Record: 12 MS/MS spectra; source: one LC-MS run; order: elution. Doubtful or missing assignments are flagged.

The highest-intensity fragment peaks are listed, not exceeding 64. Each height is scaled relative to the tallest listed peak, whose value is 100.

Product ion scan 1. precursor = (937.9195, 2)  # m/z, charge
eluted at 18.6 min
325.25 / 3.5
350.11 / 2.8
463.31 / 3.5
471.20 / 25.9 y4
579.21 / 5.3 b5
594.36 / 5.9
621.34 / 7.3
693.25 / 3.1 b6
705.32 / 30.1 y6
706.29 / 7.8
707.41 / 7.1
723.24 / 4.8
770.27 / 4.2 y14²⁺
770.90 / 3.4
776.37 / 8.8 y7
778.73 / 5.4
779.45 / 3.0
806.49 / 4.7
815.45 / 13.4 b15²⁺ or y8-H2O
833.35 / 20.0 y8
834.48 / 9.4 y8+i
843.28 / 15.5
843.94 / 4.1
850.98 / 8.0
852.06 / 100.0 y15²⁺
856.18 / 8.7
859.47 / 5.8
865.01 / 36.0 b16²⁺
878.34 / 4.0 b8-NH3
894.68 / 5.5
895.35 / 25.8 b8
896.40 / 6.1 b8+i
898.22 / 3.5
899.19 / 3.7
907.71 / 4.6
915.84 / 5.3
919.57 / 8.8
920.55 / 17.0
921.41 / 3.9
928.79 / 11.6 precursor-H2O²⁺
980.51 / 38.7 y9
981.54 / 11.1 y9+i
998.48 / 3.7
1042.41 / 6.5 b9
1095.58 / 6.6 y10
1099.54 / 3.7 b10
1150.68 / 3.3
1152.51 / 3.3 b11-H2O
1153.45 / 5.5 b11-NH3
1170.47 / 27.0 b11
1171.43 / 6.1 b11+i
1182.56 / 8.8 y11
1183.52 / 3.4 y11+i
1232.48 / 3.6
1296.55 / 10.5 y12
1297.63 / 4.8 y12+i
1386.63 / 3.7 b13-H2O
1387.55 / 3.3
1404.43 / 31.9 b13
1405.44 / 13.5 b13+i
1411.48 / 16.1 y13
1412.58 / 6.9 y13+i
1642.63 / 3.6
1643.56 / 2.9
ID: GDYKDNSDFGAPHPQVQ
Confidence: 99%
Next best: none close
Elemental formula: C81H115N23O29 | Explained intensity: 75% | Cleavages seen: 12 of 16

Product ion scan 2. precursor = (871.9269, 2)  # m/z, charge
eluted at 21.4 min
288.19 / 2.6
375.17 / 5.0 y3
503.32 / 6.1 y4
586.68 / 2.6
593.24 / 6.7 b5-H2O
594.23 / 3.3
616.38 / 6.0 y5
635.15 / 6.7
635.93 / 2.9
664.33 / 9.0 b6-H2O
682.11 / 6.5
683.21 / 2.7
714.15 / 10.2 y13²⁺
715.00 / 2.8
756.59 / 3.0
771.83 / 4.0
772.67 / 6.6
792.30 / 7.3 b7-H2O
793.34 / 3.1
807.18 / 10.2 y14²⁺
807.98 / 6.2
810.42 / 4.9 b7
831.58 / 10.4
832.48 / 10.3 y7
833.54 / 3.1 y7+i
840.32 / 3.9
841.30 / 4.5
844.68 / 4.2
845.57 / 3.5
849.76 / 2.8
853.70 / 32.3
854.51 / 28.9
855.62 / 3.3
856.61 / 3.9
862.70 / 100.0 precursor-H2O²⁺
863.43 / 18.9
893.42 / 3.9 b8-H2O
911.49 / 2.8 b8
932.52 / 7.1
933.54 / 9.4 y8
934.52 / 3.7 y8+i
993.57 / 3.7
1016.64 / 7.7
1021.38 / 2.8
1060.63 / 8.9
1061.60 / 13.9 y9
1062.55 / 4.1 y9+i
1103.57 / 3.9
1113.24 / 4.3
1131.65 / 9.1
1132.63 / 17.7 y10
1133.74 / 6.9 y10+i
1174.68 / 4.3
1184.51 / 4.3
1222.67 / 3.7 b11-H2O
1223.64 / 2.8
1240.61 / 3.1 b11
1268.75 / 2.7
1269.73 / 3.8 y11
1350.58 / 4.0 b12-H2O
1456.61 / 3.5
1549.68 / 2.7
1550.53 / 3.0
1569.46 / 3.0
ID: EWGTHAQTSQ[Deamidated]IQSIR
Confidence: 95%
Next best: none close
Elemental formula: C74H115N23O26 | Explained intensity: 51% | Cleavages seen: 10 of 14

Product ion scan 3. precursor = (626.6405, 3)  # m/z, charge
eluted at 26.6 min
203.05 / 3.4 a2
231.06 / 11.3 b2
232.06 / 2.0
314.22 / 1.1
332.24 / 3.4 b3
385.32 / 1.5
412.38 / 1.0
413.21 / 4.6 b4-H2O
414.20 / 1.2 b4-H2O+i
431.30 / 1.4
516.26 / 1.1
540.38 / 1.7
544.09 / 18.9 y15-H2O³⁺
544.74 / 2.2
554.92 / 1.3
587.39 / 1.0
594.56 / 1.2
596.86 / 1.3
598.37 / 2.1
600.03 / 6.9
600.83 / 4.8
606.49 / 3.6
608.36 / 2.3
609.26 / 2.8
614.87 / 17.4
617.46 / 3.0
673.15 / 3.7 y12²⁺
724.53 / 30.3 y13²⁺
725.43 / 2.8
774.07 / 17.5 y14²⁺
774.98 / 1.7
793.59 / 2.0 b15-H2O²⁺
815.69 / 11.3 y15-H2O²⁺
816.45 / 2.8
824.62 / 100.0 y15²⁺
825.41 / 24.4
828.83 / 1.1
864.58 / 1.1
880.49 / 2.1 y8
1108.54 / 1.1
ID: TETVCTFTDGALVQHQK
Confidence: 90%
Next best: none close
Elemental formula: C80H128N22O28S | Explained intensity: 69% | Cleavages seen: 5 of 16

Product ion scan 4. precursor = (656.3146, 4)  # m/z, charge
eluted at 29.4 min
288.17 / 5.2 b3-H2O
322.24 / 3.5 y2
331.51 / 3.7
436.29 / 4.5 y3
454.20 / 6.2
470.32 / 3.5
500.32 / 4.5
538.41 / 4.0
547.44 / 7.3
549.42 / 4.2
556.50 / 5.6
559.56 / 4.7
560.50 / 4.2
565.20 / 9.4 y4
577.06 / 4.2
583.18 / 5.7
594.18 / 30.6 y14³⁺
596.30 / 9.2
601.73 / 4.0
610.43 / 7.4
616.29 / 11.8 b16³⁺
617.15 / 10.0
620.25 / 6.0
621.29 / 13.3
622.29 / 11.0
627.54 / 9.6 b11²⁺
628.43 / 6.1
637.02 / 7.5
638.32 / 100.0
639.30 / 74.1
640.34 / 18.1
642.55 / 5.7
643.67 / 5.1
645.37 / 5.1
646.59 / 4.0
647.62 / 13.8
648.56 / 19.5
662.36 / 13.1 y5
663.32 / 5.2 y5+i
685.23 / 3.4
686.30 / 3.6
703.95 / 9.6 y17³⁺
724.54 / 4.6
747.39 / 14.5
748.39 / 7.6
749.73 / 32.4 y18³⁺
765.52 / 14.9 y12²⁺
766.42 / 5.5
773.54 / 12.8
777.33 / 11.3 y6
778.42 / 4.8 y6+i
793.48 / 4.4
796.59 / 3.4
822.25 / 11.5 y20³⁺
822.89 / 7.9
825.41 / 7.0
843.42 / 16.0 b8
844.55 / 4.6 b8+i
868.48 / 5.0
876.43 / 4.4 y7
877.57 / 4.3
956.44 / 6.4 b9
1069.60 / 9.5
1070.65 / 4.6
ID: GTFAHLSELHC[Carbamidomethyl]DKLHVDPENFR
Confidence: 90%
Next best: none close
Elemental formula: C115H172N34O35S | Explained intensity: 31% | Cleavages seen: 13 of 21

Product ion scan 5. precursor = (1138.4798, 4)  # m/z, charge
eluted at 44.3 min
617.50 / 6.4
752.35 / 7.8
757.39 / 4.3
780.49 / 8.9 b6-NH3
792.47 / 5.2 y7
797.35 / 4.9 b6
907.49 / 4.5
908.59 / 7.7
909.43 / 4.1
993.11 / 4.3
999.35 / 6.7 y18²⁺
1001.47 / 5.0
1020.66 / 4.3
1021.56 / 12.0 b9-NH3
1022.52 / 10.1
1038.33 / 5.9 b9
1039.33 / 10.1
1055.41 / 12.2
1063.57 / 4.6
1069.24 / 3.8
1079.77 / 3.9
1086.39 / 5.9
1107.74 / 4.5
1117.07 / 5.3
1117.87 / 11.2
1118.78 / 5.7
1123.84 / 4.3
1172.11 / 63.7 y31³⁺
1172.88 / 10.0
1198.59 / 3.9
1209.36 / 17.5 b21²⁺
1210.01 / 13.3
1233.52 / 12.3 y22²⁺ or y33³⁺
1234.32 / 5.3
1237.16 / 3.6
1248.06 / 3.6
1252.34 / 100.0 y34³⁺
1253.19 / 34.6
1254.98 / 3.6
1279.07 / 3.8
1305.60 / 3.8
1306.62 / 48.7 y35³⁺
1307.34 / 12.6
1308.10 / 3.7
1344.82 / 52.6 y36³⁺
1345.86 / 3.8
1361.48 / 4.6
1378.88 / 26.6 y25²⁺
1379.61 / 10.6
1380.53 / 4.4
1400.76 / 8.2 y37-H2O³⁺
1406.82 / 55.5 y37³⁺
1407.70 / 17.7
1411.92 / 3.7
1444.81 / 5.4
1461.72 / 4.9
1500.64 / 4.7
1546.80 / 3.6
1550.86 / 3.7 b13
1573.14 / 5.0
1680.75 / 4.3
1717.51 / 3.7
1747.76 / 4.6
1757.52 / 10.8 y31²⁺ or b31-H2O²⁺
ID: GYIWNYGAIPQTWEDPGHSDEHTGC[Carbamidomethyl]C[Carbamidomethyl]GDN[Deamidated]DPIDVC[Carbamidomethyl]EIGSK
Confidence: 30%
Next best: GYIWN[Deamidated]YGAIPQTWEDPGHSDEHTGC[Carbamidomethyl]C[Carbamidomethyl]GDNDPIDVC[Carbamidomethyl]EIGSK, 20%; GYIWNYGAIPQTWEDPGHSDEHTGC[Carbamidomethyl]C[Carbamidomethyl]GDNDPIDVC[Carbamidomethyl]EIGSK as its M+1 isotope, 10%; GYIWNYGAIPQ[Deamidated]TWEDPGHSDEHTGC[Carbamidomethyl]C[Carbamidomethyl]GDNDPIDVC[Carbamidomethyl]EIGSK, 10%

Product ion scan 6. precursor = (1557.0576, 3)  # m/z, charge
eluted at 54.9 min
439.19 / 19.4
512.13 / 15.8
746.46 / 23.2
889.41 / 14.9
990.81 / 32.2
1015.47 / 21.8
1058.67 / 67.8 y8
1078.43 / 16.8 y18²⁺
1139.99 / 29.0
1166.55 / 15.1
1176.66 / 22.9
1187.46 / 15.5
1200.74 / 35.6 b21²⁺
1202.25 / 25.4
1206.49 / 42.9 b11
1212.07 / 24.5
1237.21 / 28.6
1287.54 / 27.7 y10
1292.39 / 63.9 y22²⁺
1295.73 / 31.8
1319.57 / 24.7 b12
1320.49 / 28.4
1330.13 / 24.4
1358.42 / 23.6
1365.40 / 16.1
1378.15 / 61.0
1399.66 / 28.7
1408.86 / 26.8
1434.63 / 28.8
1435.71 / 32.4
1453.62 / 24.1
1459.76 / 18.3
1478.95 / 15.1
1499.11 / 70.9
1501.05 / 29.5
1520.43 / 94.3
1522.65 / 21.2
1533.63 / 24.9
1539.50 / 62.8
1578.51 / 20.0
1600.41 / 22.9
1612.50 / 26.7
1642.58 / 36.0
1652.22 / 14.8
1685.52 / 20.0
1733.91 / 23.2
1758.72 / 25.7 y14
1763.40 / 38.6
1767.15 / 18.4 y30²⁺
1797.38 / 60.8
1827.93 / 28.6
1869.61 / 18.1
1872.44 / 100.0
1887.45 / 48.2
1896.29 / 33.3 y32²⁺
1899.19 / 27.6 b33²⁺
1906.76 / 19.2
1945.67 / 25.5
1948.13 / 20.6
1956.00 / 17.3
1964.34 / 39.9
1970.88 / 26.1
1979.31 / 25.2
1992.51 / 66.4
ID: GLATFC[Carbamidomethyl]LDKEALKDEYDDLSDLTPAQQETLNDWDSQFTFK as its M+1 isotope
Confidence: 90%
Next best: none close
Elemental formula: C206H307N49O73S | Explained intensity: 19% | Cleavages seen: 11 of 39

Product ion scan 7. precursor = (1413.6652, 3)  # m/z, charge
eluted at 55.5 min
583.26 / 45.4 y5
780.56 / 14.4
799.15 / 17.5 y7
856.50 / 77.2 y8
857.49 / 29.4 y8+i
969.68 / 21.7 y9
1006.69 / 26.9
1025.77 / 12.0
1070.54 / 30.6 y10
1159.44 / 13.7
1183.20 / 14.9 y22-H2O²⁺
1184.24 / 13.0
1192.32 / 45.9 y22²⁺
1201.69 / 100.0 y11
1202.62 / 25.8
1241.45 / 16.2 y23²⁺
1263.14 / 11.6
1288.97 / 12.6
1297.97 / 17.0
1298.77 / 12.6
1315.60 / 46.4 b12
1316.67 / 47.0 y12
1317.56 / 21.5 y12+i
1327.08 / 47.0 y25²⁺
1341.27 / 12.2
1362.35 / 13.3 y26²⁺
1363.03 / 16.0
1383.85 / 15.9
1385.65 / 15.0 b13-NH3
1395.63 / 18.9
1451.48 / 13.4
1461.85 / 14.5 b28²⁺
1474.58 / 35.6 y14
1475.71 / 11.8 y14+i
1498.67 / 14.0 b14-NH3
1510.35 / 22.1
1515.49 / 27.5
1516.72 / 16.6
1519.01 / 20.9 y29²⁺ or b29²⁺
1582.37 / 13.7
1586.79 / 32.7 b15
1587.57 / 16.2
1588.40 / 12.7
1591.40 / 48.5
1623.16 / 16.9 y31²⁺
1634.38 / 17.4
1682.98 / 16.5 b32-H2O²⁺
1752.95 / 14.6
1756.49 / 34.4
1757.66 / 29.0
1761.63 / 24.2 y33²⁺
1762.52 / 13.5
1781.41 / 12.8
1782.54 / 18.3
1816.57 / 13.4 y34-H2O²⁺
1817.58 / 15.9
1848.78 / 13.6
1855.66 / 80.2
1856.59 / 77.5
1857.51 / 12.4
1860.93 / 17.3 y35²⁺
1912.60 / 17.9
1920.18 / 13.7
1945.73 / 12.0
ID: ISESTAQNYAHLSIAGLVGSIDNDFC[Carbamidomethyl]GTDMTIGTDSALHR as its M+1 isotope
Confidence: 95%
Next best: none close
Elemental formula: C178H281N51O65S2 | Explained intensity: 51% | Cleavages seen: 16 of 39

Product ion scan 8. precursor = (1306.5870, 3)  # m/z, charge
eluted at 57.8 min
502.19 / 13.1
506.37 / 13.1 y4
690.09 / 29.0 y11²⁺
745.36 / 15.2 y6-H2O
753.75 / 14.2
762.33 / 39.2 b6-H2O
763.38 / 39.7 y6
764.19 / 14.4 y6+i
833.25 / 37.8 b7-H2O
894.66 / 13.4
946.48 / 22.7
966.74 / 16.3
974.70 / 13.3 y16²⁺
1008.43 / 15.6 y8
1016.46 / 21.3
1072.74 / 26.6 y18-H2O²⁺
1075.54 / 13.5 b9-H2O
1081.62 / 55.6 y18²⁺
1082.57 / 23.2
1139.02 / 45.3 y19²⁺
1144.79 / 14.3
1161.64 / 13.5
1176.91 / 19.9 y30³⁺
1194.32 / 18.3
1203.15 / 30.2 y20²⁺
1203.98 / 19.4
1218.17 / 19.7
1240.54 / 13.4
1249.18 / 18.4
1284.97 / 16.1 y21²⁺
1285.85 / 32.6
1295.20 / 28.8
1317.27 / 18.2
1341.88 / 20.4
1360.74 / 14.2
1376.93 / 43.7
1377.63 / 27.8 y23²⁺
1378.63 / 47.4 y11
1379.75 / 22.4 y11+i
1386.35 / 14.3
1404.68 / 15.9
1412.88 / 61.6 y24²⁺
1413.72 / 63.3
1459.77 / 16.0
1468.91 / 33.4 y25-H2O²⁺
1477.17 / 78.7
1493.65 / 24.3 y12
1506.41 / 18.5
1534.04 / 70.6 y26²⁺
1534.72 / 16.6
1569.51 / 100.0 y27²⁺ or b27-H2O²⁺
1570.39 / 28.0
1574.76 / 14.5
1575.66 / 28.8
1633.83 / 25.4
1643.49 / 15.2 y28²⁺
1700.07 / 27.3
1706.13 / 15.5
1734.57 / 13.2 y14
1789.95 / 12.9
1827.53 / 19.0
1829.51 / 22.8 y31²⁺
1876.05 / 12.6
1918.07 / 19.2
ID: EMEENFALEAAN[Deamidated]YQDTIGRLQDEIQNMKEEMAR
Confidence: 30%
Next best: EMEENFALEAANYQDTIGRLQDEIQNMKEEMAR as its M+1 isotope, 25%; EMEENFALEAANYQ[Deamidated]DTIGRLQDEIQNMKEEMAR, 20%; EMEEN[Deamidated]FALEAANYQDTIGRLQDEIQNMKEEMAR, 5%

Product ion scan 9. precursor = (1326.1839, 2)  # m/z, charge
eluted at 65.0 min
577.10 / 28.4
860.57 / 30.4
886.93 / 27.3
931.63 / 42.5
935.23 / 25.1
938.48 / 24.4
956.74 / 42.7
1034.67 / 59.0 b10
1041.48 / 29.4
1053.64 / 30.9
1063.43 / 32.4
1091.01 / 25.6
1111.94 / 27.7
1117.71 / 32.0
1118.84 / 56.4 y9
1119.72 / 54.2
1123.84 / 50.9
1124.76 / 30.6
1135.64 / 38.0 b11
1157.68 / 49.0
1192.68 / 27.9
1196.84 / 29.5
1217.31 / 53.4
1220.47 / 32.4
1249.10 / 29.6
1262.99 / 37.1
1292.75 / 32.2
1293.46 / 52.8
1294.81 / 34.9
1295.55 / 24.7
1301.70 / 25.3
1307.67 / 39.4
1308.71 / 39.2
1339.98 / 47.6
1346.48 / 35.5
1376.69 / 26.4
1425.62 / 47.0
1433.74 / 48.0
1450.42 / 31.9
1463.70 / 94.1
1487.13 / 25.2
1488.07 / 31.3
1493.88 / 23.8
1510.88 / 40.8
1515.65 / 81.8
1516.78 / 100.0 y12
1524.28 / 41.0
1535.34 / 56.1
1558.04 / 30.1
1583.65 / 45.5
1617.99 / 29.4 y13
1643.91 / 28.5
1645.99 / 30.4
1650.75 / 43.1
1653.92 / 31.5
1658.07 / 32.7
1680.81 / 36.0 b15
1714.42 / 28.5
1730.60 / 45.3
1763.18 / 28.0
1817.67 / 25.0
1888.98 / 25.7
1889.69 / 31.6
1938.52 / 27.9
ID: HEPIGVC[Carbamidomethyl]GAITPWN[Deamidated]FPLLMLAWK
Confidence: 50%
Next best: none close

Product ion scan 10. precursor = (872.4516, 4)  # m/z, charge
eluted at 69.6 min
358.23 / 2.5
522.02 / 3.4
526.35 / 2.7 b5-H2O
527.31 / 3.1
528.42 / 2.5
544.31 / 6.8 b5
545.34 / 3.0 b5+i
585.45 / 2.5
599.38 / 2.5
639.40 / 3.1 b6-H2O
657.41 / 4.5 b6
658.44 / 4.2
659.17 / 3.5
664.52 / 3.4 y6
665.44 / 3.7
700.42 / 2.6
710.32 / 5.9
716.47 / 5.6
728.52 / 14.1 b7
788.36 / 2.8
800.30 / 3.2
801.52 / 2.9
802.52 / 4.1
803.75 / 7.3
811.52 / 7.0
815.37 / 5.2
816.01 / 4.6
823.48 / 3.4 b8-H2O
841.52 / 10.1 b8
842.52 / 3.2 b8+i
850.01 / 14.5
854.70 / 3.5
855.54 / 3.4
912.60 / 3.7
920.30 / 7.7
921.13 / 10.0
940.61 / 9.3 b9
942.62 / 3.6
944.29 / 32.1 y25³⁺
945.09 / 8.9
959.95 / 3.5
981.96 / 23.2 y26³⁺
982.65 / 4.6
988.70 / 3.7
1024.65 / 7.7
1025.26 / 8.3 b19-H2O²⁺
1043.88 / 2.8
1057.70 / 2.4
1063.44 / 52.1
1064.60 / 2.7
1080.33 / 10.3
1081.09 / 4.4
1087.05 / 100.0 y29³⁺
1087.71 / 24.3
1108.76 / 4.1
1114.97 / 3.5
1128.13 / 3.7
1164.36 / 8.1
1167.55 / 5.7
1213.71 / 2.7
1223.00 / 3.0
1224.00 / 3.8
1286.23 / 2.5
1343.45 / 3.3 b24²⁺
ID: DLADELALVDVIEDKLKGEMMDLQHGSLFLK as its M+1 isotope
Confidence: 40%
Next best: DLADELALVDVIEDKLKGEMMDLQ[Deamidated]HGSLFLK, 40%
The 1 Da shift has two readings: isotope or deamidation.

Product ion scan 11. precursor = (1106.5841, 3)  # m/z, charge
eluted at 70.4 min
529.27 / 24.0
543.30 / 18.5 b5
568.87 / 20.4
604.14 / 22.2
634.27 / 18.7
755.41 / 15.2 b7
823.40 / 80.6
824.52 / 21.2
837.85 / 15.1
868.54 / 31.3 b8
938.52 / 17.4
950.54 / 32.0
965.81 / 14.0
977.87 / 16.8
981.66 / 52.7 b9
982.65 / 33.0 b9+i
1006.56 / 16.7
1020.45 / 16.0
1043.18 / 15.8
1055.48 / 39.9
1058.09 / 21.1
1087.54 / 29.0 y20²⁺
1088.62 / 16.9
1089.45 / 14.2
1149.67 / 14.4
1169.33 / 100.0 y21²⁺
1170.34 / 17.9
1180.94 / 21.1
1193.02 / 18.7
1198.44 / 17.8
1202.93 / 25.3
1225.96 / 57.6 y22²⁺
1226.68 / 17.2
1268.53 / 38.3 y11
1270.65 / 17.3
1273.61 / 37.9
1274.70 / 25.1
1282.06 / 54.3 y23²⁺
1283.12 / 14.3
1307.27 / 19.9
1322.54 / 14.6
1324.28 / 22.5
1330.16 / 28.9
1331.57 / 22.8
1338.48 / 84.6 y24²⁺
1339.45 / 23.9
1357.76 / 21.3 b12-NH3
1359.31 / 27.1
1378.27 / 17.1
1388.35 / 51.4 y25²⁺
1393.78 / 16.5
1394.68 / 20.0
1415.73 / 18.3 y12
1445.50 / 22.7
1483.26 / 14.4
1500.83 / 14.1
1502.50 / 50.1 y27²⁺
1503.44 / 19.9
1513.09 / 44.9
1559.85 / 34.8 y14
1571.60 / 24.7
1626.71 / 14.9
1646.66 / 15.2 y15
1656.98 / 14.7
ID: SVKDLVILLYETALLSSGFSLEDPQTHAN[Deamidated]R
Confidence: 50%
Next best: SVKDLVILLYETALLSSGFSLEDPQ[Deamidated]THANR, 35%
These differ only in where the modification sits.

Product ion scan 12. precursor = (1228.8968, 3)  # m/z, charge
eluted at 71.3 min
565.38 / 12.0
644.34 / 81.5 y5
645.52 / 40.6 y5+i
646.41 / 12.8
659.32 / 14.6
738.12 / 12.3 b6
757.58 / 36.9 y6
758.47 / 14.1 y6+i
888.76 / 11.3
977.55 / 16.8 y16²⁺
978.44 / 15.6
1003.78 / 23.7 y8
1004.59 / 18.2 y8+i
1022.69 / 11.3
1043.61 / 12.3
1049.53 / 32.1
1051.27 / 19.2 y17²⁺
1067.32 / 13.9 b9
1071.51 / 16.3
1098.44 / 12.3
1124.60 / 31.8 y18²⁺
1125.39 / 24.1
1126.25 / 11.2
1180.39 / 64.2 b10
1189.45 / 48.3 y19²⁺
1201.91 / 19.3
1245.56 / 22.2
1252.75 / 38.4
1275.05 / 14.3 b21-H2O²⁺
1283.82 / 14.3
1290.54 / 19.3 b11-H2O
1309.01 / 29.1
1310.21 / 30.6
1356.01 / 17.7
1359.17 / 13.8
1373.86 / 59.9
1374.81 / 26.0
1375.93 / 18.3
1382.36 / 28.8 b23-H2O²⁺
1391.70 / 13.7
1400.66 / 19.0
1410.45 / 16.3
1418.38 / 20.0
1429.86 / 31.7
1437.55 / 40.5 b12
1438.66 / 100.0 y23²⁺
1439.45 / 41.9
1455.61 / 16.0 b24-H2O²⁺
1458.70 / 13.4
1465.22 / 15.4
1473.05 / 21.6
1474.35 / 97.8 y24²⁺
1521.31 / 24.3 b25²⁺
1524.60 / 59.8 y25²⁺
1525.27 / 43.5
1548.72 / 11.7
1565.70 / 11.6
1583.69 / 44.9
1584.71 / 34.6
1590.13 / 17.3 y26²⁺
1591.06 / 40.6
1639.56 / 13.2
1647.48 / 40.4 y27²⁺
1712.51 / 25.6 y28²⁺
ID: C[Carbamidomethyl]TEDMTAEELQQ[Deamidated]FFC[Carbamidomethyl]QYGEVVDVFIPKPFR
Confidence: 65%
Next best: C[Carbamidomethyl]TEDMTAEELQ[Deamidated]QFFC[Carbamidomethyl]QYGEVVDVFIPKPFR, 15%; C[Carbamidomethyl]TEDMTAEELQQFFC[Carbamidomethyl]QYGEVVDVFIPKPFR as its M+1 isotope, 10%

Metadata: Species: Rattus norvegicus. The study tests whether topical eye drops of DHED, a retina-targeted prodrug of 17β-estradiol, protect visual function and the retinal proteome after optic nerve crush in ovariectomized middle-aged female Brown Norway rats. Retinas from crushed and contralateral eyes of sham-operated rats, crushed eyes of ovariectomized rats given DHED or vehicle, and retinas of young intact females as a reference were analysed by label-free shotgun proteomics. Retina proteins trypsin-digested, C18 cleanup; nanoLC (bioZen Peptide XB-C18, 15 cm, 100 min gradient) on LTQ Orbitrap Velos Pro, data-dependent acquisition, Orbitrap MS1 at 60,000, ion-trap CID MS/MS; label-free spectral counting. Digestion protease: trypsin. Source instrument: LTQ Orbitrap Velos. Fragment masses are of low resolution, good to about 0.5 m/z.